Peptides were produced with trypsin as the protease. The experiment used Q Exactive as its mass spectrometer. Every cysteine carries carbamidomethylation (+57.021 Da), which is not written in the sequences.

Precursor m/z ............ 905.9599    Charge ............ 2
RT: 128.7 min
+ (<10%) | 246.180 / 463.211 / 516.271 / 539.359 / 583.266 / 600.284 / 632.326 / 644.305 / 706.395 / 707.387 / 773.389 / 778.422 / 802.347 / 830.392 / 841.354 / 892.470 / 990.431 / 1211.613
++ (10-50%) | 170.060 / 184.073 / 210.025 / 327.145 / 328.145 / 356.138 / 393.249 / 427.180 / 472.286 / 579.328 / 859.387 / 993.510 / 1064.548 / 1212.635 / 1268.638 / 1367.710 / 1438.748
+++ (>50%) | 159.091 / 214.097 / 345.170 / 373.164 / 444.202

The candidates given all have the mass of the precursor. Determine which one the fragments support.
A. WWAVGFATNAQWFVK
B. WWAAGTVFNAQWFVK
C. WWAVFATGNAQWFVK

A

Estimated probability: 0.99
Ions assigned: 246.180 (y2), 393.249 (y3), 579.328 (y4), 707.387 (y5), 778.422 (y6), 892.470 (y7), 993.510 (y8), 1064.548 (y9), 1211.613 (y10), 1268.638 (y11), 1367.710 (y12), 1438.748 (y13), 373.164 (b2), 444.202 (b3), 600.284 (b5), 345.170 (a2), 159.091 (imm. W)